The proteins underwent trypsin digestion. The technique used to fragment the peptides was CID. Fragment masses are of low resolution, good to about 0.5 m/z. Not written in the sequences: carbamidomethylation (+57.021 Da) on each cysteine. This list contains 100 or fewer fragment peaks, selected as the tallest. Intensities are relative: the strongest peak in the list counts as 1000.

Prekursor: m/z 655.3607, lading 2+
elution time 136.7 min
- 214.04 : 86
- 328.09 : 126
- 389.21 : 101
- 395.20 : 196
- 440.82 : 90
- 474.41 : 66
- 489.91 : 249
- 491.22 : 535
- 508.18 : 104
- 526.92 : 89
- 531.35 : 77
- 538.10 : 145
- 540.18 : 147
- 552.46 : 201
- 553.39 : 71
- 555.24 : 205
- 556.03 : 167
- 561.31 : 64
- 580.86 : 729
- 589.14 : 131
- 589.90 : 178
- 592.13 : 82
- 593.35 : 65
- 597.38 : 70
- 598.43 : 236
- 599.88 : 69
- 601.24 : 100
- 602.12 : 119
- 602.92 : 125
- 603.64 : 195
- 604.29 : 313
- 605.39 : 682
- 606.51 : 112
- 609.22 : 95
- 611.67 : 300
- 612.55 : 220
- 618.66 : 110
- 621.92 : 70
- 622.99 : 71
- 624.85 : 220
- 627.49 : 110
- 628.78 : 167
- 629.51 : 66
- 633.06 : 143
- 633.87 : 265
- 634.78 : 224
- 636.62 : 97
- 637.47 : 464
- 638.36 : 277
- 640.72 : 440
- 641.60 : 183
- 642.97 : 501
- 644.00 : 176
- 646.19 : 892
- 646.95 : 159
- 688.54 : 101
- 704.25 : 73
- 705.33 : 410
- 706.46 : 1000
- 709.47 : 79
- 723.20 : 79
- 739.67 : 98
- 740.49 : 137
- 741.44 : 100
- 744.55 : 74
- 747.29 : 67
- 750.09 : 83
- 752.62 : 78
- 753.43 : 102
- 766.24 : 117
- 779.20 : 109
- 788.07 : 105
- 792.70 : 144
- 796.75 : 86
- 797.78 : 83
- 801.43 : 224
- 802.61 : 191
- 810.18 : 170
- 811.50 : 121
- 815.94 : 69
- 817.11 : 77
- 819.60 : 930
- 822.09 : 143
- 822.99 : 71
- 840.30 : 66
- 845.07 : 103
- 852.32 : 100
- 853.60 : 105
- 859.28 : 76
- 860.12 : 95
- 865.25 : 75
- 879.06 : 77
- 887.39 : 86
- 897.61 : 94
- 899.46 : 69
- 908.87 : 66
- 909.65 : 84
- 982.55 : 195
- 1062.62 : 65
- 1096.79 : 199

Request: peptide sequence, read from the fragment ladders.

The neutral mass is 1308.707 Da for the 2+ precursor at m/z 655.3607.

y ladder, starting at 19.018 for water plus a proton, read from the C-terminus:
y(n) 395.20: +376.18 = a stretch that the mass alone does not identify
y(n) 508.18: +112.98 = L/I
y(n) 605.39: +97.21 = P
y(n) 706.46: +101.07 = T
y(n) 819.60: +113.14 = L/I
y(n) 982.55: +162.95 = Y
Delta (MH+ - last y): 327.16 = a stretch that the mass alone does not identify

b-ion ladder, read starting at the N-terminus, from a single proton (1.007):
b2 214.04: +213.03 = a gap that may be G + R, or N + V (this step gives no order)
b3 328.09: +114.05 = N
b4 491.22: +163.13 = Y
b5 604.29: +113.07 = L/I
b6 705.33: +101.04 = T
b(n) 1062.62: +357.29 = a stretch that the mass alone does not identify
Spacing between the final b ion and MH+ minus water: 229.08 = a gap that may be D + N, or K/Q + T (this step gives no order)

Across the two ladders, b 1062.62 to the complement of y 395.20: 147.10 = F

Combined: [gap 213.03]NYLTPLF[gap 229.08]. These steps give only the mass of each gap. L is written for L/I.

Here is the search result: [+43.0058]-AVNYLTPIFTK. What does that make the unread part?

[+43.0058]-AV weighs 213.111, for the gap of 213.03.
TK weighs 229.143, for the gap of 229.08.
The whole peptide comes to 1308.708 Da, against 1308.707 measured.

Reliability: probable
Matched peaks: {"214.04": "b_2", "328.09": "b_3", "395.20": "y_3", "491.22": "b_4", "508.18": "y_4", "598.43": "y_10 2+", "604.29": "b_5", "605.39": "y_5", "606.51": "y_5 M+1", "646.19": "precursor-H2O 2+", "705.33": "b_6", "706.46": "y_6", "819.60": "y_7", "982.55": "y_8", "1062.62": "b_9"}